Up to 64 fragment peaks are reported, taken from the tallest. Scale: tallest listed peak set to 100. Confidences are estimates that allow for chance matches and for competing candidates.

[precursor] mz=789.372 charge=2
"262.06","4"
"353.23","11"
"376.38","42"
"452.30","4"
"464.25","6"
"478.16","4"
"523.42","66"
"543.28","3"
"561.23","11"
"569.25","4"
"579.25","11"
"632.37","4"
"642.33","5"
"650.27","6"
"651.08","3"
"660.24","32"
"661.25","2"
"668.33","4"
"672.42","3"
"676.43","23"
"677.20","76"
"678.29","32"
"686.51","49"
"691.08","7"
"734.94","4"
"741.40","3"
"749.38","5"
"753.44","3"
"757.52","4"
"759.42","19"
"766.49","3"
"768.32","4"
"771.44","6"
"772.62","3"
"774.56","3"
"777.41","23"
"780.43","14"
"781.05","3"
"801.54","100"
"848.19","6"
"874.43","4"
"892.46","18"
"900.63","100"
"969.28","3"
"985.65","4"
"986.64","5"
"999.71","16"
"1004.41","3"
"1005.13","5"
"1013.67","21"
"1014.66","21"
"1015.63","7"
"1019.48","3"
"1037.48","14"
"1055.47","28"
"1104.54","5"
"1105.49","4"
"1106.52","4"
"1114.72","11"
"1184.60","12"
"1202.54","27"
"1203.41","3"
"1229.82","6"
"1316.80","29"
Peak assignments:
* 262.06 = b2
* 376.38 = y1
* 464.25 = b4
* 523.42 = y2
* 561.23 = b5-H2O
* 579.25 = b5
* 660.24 = b6-H2O
* 661.25 = b6-H2O iso1
* 686.51 = y3
* 749.38 = a7
* 759.42 = b7-H2O
* 777.41 = b7
* 780.43 = parent-H2O²⁺
* 801.54 = y4
* 874.43 = b8-H2O
* 892.46 = b8
* 900.63 = y5
* 999.71 = y6
* 1037.48 = b9-H2O
* 1055.47 = b9
* 1114.72 = y7
* 1184.60 = b10-H2O
* 1202.54 = b10
* 1203.41 = b10 iso1
* 1229.82 = y8
* 1316.80 = y9
Candidates, best first:
1) TC(cam)SDDVVDYFK(tmt) (prob. 99%)
Chemical formula: C66[13C]4H105N14[15N]O24S
Calculated mass: 1576.7282 Da
Intensity explained: 68%
Backbone bonds with an ion: 9 of 10
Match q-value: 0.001
Protein: 28S rRNA (cytosine-C(5))-methyltransferase (NSUN5, Q96P11)
Location: 145-155
Residues the ladder does not order: T1-C2

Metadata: The biological source of the sample is Homo sapiens. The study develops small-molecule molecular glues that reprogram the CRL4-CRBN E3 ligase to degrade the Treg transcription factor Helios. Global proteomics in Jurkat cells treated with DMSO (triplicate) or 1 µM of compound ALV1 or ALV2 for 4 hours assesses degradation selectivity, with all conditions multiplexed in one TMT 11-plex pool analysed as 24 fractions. Recorded for this sample: run type: fraction series; strain: Jurkat; material: cells; health: T-cell acute lymphoblastic leukemia cell line; time: 4 hours; tmt channels: vehicle (DMSO) x3, ALV1 1 µM, ALV2 1 µM; fraction: 18. Digestion protease: trypsin. Mass spectrometer Orbitrap Fusion Lumos, fragmentation CID. Expect fragment mass errors of up to 0.5 m/z.